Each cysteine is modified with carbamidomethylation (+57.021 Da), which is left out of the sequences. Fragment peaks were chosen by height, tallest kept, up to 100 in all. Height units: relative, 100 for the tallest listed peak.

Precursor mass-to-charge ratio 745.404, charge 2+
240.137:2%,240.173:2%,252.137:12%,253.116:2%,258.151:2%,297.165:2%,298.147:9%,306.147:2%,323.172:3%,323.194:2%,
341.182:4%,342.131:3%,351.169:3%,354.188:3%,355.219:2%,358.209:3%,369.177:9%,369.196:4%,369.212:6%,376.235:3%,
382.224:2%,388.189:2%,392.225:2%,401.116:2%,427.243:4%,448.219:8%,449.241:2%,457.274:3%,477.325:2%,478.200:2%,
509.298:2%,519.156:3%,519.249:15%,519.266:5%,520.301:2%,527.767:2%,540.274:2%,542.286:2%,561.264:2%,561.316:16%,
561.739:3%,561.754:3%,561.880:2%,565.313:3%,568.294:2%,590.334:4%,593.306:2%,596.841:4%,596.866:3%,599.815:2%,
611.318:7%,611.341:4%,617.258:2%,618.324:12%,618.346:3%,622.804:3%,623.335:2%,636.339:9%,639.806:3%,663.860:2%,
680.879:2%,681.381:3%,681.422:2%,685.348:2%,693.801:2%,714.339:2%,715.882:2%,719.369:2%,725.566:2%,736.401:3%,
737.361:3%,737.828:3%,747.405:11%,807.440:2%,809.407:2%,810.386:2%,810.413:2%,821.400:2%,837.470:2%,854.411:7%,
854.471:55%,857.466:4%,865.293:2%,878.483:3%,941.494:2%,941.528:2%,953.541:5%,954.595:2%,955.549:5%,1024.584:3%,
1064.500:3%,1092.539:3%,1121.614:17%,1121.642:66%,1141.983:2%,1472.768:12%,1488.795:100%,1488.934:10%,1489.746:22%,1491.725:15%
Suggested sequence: EPAAPAVPAQTAAAPK 90%
Modified residues: none
Molecular formula: C66H108N18O21
Calculated mass: 1488.7936 Da
Intensity explained: 36%
Cleavages seen: 7 of 15
Neutral mass: 1488.793 Da
Order not fixed by the main ion series: P2-A3, P8-T11, A12-K16
What each peak is: [(457.27, "y(5)"), (854.47, "y(9)"), (953.54, "y(10)"), (1024.58, "y(11)"), (1121.64, "y(12)"), (561.32, "y(12)^2"), (596.84, "y(13)^2"), (680.88, "y(15)^2"), (369.18, "b(4)"), (636.34, "b(7)"), (369.21, "y(4)-17"), (351.17, "b(4)-18"), (448.22, "b(5)-18"), (519.25, "b(6)-18"), (618.32, "b(7)-18"), (341.18, "a(4)"), (736.40, "prec-18^2"), (540.27, "PAQTAA internal"), (681.38, "y(15)^2 M+1")]

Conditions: Sample from Oryza sativa. Experimental condition: strain: Zhonghua 11; genotype: pAct::DNR1-Flag transgenic; treatment: anti-Flag co-immunoprecipitation of DNR1-Flag; extract: anti-Flag immunoprecipitate, gel band. Digestion: trypsin. Instrument: autoflex; fragmentation: CID.